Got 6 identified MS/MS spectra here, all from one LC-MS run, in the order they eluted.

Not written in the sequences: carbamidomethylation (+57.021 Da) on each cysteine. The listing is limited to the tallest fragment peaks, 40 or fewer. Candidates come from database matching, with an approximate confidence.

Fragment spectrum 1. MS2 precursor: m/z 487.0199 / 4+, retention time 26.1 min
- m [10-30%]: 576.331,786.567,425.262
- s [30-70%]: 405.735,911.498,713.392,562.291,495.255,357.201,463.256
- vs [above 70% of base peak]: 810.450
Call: LIQHENVTVTPHLGASTK [fairly confident]
PTMs: none
Molecular formula: C85H141N25O27
Calculated monoisotopic mass: 1944.0429 Da
Protein: D-3-phosphoglycerate dehydrogenase 2, chloroplastic (PGDH2, O04130)
Species: Arabidopsis thaliana
Residues whose order the peaks leave open: L1-V9, G14-K18
Peak assignments: 357.201 y7++; 405.735 y8++; 463.256 y5; 576.331 y6; 713.392 y7; 810.450 y8; 911.498 y9

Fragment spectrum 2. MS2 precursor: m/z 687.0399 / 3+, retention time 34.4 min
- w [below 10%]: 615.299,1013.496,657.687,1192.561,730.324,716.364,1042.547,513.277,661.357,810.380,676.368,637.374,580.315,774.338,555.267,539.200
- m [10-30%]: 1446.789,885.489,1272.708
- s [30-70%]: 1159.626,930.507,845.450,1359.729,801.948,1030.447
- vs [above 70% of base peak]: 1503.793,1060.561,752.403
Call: AQGLSVGSSLVEEDKLDLAK [fairly confident]
PTMs: none
Molecular formula: C88H151N23O33
Calculated monoisotopic mass: 2058.0845 Da
Residues whose order the peaks leave open: A1-Q2, G3-L4, E12-K20
Peak assignments: 580.315 y10++; 752.403 y14++; 801.948 y15++; 845.450 y16++; 930.507 y18++; 1042.547 y9-H2O; 1060.561 y9; 1159.626 y10; 1272.708 y11; 1359.729 y12; 1446.789 y13; 1503.793 y14

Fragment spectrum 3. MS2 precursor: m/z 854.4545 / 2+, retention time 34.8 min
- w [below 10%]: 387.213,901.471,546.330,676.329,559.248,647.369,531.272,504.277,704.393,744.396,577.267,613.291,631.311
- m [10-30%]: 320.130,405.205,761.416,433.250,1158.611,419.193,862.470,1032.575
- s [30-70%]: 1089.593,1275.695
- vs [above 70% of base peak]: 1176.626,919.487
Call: IDGFVSGIGTGGTITGAGK [confident]
PTMs: none
Molecular formula: C74H122N20O26
Calculated monoisotopic mass: 1706.8839 Da
Residues whose order the peaks leave open: I1-F4, I14-K19
Peak assignments: 419.193 int. DGFV; 546.330 y6; 647.369 y7; 676.329 b7; 704.393 y8; 744.396 y9-NH3; 761.416 y9; 862.470 y10; 901.471 y11-H2O; 919.487 y11; 1032.575 y12; 1089.593 y13; 1158.611 y14-H2O; 1176.626 y14; 1275.695 y15

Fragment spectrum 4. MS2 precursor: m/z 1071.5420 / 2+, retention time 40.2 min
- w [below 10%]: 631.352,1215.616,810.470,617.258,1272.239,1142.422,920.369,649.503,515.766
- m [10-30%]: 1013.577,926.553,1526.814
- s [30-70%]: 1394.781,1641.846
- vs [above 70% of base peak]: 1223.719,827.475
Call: GMDVVDMGNPLSVPVGGATLGR [fairly confident]
PTMs: none
Molecular formula: C90H152N26O30S2
Calculated monoisotopic mass: 2141.0609 Da
Protein: ATP synthase subunit beta, chloroplastic (atpB, P19366)
Species: Arabidopsis thaliana
Residues whose order the peaks leave open: G1-D6, G8-N9, P10-L11, P14-V15, G16-R22
Peak assignments: 617.258 b6; 631.352 y7; 827.475 y9; 926.553 y10; 1013.577 y11; 1223.719 y13; 1394.781 y15

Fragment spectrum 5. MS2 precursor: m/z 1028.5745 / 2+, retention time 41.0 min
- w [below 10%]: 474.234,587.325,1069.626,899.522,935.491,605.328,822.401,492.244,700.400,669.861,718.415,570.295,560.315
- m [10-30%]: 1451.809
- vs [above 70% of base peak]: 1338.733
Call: YNITLLPGDGIGPEVISVAK [fairly confident]
PTMs: none
Molecular formula: C94H154N22O29
Calculated monoisotopic mass: 2055.1252 Da
Residues whose order the peaks leave open: Y1-T4, P7-D9, G10-I11, G12-K20
Peak assignments: 474.234 b4-H2O; 492.244 b4; 587.325 b5-H2O; 605.328 b5; 669.861 y14++; 700.400 b6-H2O; 718.415 b6; 899.522 y9; 1069.626 y11; 1338.733 y14; 1451.809 y15

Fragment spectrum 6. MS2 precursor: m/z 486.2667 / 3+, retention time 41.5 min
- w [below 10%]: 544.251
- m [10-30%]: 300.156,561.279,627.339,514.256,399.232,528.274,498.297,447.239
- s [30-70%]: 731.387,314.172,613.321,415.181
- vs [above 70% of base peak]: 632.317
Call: VVDLADIVANNWK [confident]
PTMs: none
Molecular formula: C66H105N17O20
Calculated monoisotopic mass: 1455.7722 Da
Residues whose order the peaks leave open: V1-D3, L4-A5, N11-K13
Peak assignments: 300.156 int. DLA; 314.172 b3; 415.181 int. DLAD; 447.239 y3; 498.297 b5; 544.251 y4-NH3; 561.279 y4; 613.321 b6; 632.317 y5; 731.387 y6

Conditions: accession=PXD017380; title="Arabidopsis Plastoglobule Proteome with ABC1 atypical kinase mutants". Source species: Arabidopsis thaliana. Protease used: trypsin. The data come from Q Exactive.